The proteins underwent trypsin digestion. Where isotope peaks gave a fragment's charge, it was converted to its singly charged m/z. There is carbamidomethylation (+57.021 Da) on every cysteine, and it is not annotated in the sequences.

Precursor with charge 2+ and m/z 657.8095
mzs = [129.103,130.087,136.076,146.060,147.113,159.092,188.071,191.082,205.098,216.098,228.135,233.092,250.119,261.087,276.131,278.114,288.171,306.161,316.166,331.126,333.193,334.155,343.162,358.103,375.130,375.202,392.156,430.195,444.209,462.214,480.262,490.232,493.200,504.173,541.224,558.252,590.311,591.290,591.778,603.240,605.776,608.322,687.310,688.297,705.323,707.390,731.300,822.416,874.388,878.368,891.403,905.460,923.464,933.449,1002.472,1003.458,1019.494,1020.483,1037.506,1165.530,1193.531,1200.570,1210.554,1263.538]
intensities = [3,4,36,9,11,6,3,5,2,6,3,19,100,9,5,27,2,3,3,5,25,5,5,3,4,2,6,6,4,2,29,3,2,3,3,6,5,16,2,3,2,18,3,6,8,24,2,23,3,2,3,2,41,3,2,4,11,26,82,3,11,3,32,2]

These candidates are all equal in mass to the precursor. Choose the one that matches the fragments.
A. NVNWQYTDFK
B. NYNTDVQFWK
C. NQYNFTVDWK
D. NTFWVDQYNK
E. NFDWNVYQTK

Result: B, NYNTDVQFWK.

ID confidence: 99%
Fragment assignments:
  250.119 a2
  1037.506 y8
  923.464 y7
  136.076 imm Y
  480.262 y3
  278.114 b2
  1020.483 y8-NH3
  333.193 y2
  707.390 y5
  822.416 y6
  608.322 y4
  591.290 y4-NH3
  1019.494 y8-H2O
  147.113 y1
  261.087 b2-NH3
  430.195 int. NTDV
  392.156 b3
  216.098 int. NT
  159.092 imm W
  343.162 int. DVQ
  331.126 int. NTD
  334.155 int. FW
  590.311 y4-H2O
  444.209 int. TDVQ
  130.087 y1-NH3
  375.130 b3-NH3
  490.232 int. DVQF
  1200.570 y9
  316.166 y2-NH3
  228.135 int. VQ
  129.103 y1-H2O
  306.161 int. FW-CO
  462.214 int. QFW
  905.460 y7-H2O
  375.202 int. VQF
  591.778 y9-H2O 2+